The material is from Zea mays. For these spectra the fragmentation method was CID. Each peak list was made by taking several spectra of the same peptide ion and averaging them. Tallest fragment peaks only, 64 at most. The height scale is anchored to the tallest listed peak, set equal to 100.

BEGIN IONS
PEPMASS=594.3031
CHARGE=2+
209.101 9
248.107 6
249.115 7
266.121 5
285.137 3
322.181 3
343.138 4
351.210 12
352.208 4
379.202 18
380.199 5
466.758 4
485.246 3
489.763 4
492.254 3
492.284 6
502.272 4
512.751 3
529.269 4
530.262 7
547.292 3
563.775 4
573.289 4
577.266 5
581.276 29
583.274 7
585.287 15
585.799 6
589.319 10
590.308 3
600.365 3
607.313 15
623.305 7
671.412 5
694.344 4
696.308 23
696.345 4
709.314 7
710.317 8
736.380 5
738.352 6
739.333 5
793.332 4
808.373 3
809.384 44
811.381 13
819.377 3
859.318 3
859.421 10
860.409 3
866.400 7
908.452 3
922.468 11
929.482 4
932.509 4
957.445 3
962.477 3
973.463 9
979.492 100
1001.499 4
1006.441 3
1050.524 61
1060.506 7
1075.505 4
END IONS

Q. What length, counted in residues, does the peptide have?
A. Its length is 10 residues.

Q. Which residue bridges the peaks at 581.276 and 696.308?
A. The spacing of 115.032 matches aspartate (D), whose residue mass is 115.027.

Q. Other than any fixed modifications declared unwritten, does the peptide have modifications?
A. None.

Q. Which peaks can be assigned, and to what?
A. 322.181 (y2+), 581.276 (y4+), 696.308 (y5+), 809.384 (y6+), 922.468 (y7+), 979.492 (y8+), 1050.524 (y9+), 209.101 (b2+), 266.121 (b3+), 379.202 (b4+), 492.284 (b5+), 607.313 (b6+), 738.352 (b7+), 866.400 (b8+), 962.477 (y8-NH3+), 248.107 (b3-H2O+), 351.210 (a4+), 585.287 (prec-H2O++), 352.208 (a4+ M+1), 380.199 (b4+ M+1), 585.799 (prec-H2O++ M+1)

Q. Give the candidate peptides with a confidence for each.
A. HAGIIDMQFR, 99%